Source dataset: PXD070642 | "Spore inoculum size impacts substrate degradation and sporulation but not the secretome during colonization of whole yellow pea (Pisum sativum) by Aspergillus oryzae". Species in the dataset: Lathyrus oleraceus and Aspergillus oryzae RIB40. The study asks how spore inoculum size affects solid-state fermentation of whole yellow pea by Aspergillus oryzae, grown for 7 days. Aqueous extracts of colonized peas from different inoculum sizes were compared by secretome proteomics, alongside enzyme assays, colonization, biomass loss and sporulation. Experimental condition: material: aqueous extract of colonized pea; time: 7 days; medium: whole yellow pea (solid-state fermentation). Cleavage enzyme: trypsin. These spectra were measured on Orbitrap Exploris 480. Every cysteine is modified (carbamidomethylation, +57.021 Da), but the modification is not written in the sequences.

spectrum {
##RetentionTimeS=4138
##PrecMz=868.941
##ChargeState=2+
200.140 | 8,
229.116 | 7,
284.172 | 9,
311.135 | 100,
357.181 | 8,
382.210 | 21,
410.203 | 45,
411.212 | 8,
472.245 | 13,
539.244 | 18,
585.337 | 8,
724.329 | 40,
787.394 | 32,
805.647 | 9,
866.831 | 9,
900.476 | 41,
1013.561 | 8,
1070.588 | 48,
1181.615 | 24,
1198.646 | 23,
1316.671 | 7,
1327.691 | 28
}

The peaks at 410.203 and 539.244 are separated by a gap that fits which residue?
Peak-to-peak difference 129.041; matches glutamate (E), residue mass 129.043.

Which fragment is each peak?
y2 284.172 | y4 472.245 | y5 585.337 | y7 787.394 | y8 900.476 | y9 1013.561 | y10 1070.588 | y11 1198.646 | y12 1327.691 | b3 311.135 | b4 410.203 | b5 539.244 | b7 724.329 | y11-17 1181.615 | a4 382.210

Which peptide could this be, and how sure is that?
(-17.03)-QAQVEQGIISDITSHK (confidence 99%)

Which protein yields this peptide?
DNA, SC005 (AO090005000254, Q2USX2, Aspergillus oryzae), residues 298 to 313.

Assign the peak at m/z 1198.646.
The identity of the m/z 1198.646 peak is y11: the last 11 residues (QGIISDITSHK), charge 1+.

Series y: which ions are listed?
y2, y4, y5, y7, y8, y9, y10, y11 and y12.

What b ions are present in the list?
b3, b4, b5 and b7.